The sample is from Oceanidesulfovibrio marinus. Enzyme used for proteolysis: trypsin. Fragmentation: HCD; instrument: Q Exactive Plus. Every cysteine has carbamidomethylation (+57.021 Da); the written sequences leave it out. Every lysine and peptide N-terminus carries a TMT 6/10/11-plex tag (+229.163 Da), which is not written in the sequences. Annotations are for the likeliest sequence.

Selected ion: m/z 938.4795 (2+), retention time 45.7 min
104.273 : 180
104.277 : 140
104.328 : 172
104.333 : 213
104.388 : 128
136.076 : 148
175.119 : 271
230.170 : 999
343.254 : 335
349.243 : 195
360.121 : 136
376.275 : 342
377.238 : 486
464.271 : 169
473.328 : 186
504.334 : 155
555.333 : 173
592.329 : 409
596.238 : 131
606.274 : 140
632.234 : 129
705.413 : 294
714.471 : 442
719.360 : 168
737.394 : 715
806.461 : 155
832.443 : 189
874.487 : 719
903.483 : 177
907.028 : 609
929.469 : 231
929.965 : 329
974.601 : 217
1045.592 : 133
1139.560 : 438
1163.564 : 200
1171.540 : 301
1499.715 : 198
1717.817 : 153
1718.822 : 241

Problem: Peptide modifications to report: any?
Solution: None to report.

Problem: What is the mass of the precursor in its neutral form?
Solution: 1874.944 Da, obtained as 2 × (m/z − 1.00728).

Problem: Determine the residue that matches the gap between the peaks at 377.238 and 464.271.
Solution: Gap 87.033: serine (S), residue mass 87.032.

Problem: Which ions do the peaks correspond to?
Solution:
y1 +R 175.12
y7 737.39
y11 1171.54
y14 +SQI 1499.72
b1 +F 377.24
b2 +S 464.27
b3 +Q 592.33
b4 +I 705.41
b5 +T 806.46
b8 +SMD 1139.56
a1 349.24
precursor-H2O^2 929.47
precursor-NH3^2 929.97
immonium Y 136.08
intact tag 230.17

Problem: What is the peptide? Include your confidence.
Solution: FSQITSMDLSAYAGR
Confidence: 0.99

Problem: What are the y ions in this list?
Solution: y1, y7, y11 and y14.

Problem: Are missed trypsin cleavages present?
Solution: There are none.